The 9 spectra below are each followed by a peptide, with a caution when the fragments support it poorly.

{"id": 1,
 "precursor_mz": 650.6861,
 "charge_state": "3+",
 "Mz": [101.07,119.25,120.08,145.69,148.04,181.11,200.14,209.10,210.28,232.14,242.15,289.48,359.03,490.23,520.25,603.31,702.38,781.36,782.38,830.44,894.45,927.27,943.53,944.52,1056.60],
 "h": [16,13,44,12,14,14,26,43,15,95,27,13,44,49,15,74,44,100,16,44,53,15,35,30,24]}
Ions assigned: 232.14 y2 | 490.23 y4 | 603.31 y5 | 702.38 y6 | 830.44 y7 | 943.53 y8 | 1056.60 y9 | 209.10 b2 | 520.25 b5 | 781.36 b7 | 894.45 b8 | 181.11 a2 | 242.15 int LQ | 101.07 imm(Q) | 120.08 imm(F)
Peptide candidates:
1. AHPDVFNILLQVLE[Methyl]DGR	low
2. AHPDVFNILLQVLED[Methyl]GR	very low
Measured neutral mass: 1949.036 Da

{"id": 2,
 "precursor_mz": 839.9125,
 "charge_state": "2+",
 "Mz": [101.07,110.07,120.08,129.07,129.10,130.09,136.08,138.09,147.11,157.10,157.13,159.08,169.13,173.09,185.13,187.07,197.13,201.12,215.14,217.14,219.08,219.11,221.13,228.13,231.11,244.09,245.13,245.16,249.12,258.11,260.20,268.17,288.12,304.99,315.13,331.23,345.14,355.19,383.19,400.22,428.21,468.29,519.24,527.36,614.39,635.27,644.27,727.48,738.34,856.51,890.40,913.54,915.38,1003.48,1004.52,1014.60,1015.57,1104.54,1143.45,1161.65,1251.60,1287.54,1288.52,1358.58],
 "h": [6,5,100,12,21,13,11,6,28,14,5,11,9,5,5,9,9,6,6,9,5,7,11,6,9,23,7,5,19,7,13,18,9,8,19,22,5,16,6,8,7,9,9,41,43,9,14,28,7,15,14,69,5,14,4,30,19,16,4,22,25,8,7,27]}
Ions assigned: 147.11 y1 | 519.24 y4 | 890.40 y7 | 1104.54 y9 | 1251.60 y10 | 129.07 b2 | 244.09 b3 | 315.13 b4 | 428.21 b5 | 129.10 y1-18 | 130.09 y1-17 | 101.07 a2 | 400.22 a5 | 258.11 int ADA | 120.08 imm(F)
Peptide candidates:
1. GADALFTLE[Methyl]DIDQEK	low
2. GADALFTLED[Methyl]IDQEK	very low
3. GADALFTLEDIDQE[Methyl]K	very low
Measured neutral mass: 1677.810 Da

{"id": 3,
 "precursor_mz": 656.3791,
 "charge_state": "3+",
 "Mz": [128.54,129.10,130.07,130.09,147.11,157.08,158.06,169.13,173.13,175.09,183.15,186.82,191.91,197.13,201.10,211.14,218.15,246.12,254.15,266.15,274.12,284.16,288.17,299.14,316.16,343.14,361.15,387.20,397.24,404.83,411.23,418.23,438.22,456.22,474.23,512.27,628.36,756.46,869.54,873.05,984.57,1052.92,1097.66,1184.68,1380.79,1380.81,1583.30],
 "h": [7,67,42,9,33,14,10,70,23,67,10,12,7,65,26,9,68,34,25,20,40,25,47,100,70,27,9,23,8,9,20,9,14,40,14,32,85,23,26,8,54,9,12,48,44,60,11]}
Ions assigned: 147.11 y1 | 218.15 y2 | 418.23 y4 | 628.36 y6 | 756.46 y7 | 869.54 y8 | 984.57 y9 | 1097.66 y10 | 1184.68 y11 | 1380.81 y13 | 316.16 b2 | 387.20 b3 | 474.23 b4 | 129.10 y1-18 | 130.09 y1-17 | 201.10 y4-17(2+) | 456.22 b4-18 | 288.17 a2 | 169.13 int PV-28 | 183.15 int IP-28 | 197.13 int PV | 211.14 int IP | 246.12 int W[Oxidation]A-28 | 266.15 int PVS-18 | 274.12 int W[Oxidation]A | 284.16 int PVS | 343.14 int W[Oxidation]AS-18 | 361.15 int W[Oxidation]AS | 411.23 int PIAE | 512.27 int PVSID
Peptide candidates:
1. IW[Oxidation]ASIPVSIDLKPIAEAK	medium
Measured neutral mass: 1966.115 Da

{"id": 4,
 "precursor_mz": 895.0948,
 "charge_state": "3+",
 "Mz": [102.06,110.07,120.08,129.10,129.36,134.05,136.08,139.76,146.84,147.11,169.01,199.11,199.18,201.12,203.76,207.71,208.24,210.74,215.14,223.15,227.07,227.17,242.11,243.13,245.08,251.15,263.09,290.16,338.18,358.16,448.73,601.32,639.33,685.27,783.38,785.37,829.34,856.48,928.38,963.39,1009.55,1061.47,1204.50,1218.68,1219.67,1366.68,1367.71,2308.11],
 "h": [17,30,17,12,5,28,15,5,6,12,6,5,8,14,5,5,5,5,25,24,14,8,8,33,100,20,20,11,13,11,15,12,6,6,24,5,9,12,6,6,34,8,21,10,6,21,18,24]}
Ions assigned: 134.05 y1 | 263.09 y2 | 963.39 y7 | 1204.50 y10 | 251.15 b2 | 338.18 b3 | 639.33 b6 | 783.38 b8 | 448.73 b9(2+) | 1009.55 b10 | 2308.11 b21 | 245.08 y2-18 | 358.16 y3-18 | 223.15 a2 | 199.18 int IL-28 | 201.12 int IS | 215.14 int LE-28 | 227.17 int IL | 242.11 int SPG | 243.13 int LE | 685.27 int PHC[+71.0371]FE | 102.06 imm(E) | 110.07 imm(H) | 120.08 imm(F)
Peptide candidates:
1. HISPGFSGILLEDIGSPHC[+71.0371]FEIED	fairly high
Measured neutral mass: 2682.263 Da

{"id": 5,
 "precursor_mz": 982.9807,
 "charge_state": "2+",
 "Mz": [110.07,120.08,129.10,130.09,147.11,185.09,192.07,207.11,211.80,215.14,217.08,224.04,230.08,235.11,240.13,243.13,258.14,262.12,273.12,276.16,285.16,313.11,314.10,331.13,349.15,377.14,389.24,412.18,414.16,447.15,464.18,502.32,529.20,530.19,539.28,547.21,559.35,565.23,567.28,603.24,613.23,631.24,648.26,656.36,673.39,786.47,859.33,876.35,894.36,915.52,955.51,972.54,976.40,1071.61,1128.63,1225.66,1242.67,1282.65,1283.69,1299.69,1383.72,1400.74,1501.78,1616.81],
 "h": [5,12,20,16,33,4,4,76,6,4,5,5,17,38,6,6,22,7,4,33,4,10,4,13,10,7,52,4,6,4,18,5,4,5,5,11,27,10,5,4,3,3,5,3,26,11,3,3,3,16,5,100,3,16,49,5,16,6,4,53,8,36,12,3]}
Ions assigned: no assignments
Peptide candidates: not identified
Measured neutral mass: 1963.947 Da

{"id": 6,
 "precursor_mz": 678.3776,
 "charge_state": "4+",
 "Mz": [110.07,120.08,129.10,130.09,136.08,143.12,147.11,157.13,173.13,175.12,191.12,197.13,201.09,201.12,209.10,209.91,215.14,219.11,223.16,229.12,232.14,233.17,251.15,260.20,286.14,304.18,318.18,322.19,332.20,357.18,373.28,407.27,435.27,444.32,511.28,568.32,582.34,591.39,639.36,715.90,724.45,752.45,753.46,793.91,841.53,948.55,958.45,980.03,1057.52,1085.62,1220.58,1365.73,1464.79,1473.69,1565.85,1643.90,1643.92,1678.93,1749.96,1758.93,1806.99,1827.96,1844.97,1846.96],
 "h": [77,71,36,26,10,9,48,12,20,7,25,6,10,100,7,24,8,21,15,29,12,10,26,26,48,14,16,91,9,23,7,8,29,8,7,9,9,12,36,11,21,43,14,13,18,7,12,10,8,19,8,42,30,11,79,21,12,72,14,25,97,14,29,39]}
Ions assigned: 147.11 y1 | 260.20 y2 | 373.28 y3 | 444.32 y4 | 591.39 y5 | 841.53 y7 | 715.90 y12(2+) | 1643.90 y15 | 1758.93 y16 | 980.03 y18(2+) | 322.19 b3 | 435.27 b4 | 582.34 b5 | 639.36 b6 | 752.45 b7 | 129.10 y1-18 | 130.09 y1-17 | 1827.96 y17-18 | 304.18 b3-18 | 157.13 a2 | 407.27 a4 | 724.45 a7 | 318.18 int LFG | 332.20 int LFA | 110.07 imm(H) | 120.08 imm(F)
Peptide candidates:
1. ALHLFGLLSDGGVHSHIN[Deamidated]HLFALLK	fairly high
Error: +2.1 ppm; Measured neutral mass: 2709.481 Da

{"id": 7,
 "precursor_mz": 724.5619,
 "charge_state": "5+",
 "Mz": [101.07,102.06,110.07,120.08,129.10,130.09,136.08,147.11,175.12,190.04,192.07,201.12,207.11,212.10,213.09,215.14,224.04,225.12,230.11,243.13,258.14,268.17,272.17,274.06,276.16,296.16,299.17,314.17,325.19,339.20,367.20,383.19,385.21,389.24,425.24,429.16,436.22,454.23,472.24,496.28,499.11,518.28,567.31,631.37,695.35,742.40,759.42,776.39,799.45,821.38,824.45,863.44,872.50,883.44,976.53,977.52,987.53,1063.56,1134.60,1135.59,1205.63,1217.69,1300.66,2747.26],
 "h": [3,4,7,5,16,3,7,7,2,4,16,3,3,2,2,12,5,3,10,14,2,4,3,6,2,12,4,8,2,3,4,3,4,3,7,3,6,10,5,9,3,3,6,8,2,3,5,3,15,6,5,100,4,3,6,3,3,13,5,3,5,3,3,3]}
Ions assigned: no assignments
Peptide candidates: not identified
Measured neutral mass: 3617.773 Da

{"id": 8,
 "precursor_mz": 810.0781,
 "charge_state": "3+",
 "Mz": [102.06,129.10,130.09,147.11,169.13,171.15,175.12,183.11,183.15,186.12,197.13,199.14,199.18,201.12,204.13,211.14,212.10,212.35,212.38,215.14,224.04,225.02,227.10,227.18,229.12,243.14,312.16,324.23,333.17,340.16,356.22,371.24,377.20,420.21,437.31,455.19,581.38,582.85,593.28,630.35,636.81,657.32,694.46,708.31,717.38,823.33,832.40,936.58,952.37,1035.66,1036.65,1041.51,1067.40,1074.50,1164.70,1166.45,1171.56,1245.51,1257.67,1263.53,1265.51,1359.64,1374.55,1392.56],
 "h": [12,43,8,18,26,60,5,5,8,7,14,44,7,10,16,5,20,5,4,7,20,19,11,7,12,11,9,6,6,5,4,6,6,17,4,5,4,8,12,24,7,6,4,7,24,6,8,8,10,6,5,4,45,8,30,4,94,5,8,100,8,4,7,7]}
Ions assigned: 147.11 y1 | 377.20 y3 | 593.28 y5 | 708.31 y6 | 823.33 y7 | 952.37 y8 | 1067.40 y9 | 1263.53 y11 | 1392.56 y12 | 371.24 b3 | 186.12 b3(2+) | 581.38 b5 | 694.46 b6 | 936.58 b8 | 1035.66 b9 | 1164.70 b10 | 582.85 b10(2+) | 129.10 y1-18 | 130.09 y1-17 | 1245.51 y11-18 | 1374.55 y12-18 | 312.16 int PVD | 324.23 int PIL | 356.22 int LLE | 102.06 imm(E)
Peptide candidates:
1. KNKPILLEVEPVDEDDTDTEK isolated at M+1	high
Measured neutral mass: 2427.212 Da (M+1 peak)

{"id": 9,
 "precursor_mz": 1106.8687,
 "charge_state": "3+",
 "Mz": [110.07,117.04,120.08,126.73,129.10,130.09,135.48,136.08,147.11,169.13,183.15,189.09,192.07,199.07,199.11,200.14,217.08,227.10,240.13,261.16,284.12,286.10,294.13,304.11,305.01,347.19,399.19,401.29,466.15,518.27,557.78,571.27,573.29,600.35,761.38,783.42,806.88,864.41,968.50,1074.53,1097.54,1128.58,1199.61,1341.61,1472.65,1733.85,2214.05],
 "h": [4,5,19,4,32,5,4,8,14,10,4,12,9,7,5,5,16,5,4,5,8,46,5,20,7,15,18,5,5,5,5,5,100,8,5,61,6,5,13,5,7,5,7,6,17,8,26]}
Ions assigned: no assignments
Peptide candidates: unidentified
Measured neutral mass: 3317.584 Da

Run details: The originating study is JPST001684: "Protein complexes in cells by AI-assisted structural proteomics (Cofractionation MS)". Source species: Bacillus subtilis subsp. subtilis str. 168. Proteins were proteolysed with trypsin. The instrument in this experiment was Q Exactive.